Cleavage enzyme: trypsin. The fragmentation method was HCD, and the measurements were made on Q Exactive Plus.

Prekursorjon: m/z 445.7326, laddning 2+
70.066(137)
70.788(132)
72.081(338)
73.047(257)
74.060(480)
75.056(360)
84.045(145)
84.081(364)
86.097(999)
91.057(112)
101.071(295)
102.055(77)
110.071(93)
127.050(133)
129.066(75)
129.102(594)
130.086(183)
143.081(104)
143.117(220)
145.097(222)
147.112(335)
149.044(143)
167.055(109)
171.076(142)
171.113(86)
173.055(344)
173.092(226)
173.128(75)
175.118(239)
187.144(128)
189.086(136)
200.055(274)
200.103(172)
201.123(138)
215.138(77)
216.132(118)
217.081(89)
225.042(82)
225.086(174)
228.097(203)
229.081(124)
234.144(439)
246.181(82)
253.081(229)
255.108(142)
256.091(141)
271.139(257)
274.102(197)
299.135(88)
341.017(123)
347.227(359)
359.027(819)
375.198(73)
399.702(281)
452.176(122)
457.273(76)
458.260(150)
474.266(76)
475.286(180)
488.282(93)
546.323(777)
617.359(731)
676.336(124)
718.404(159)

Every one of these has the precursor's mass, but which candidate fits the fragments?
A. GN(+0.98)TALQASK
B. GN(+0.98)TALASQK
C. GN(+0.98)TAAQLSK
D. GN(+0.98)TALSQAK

(C)

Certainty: 98%
Fragment matches: 74.060 = Imm-T, 84.045 = Imm-Q-NH3, 84.081 = Imm-K-NH3, 86.097 = Imm-L/I, 101.071 = Imm-Q, 129.102 = y1-H2O, 130.086 = y1-NH3, 147.112 = y1, 173.055 = b2, 216.132 = y2-H2O, 234.144 = y2, 256.091 = b3-H2O, 271.139 = AAQ internal, 274.102 = b3, 347.227 = y3, 457.273 = y4-H2O, 458.260 = y4-NH3, 475.286 = y4, 546.323 = y5, 617.359 = y6, 718.404 = y7